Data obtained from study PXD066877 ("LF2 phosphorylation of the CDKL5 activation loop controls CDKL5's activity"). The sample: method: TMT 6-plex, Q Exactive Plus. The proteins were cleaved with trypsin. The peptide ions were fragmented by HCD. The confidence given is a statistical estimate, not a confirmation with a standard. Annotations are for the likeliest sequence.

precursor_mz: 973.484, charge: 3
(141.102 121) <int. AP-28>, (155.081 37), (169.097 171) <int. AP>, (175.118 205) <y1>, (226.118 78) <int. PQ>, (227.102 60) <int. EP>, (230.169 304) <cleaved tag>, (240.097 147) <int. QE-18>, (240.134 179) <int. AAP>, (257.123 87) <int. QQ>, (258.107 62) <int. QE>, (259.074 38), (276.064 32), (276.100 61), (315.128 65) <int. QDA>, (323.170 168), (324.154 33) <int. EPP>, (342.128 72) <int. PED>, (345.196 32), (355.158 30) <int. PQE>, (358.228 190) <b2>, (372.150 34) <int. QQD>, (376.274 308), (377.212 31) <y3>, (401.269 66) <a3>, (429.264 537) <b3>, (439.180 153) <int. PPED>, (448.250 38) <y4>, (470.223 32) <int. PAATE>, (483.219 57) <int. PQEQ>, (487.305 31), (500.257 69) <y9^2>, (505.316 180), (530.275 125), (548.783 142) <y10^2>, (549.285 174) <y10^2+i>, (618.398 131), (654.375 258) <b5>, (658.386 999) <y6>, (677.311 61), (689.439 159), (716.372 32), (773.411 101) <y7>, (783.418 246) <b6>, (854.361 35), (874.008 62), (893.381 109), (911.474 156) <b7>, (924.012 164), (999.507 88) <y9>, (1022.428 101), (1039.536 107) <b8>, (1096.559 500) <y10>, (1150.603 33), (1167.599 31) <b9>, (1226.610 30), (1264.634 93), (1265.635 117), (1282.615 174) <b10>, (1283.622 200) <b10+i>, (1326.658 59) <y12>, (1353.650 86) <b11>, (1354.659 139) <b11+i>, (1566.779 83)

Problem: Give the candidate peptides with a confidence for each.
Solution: (+229.16)-GAAPQEQQQDAPAATEPPEDPLATTR
Estimated confidence: 0.99

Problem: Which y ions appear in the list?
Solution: y1, y3, y4, y6, y7, y9, y10 and y12.

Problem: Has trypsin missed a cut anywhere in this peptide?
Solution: There are none.

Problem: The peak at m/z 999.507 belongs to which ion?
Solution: Peak at m/z 999.507, assigned y9: the last 9 residues (PEDPLATTR), charge 1+.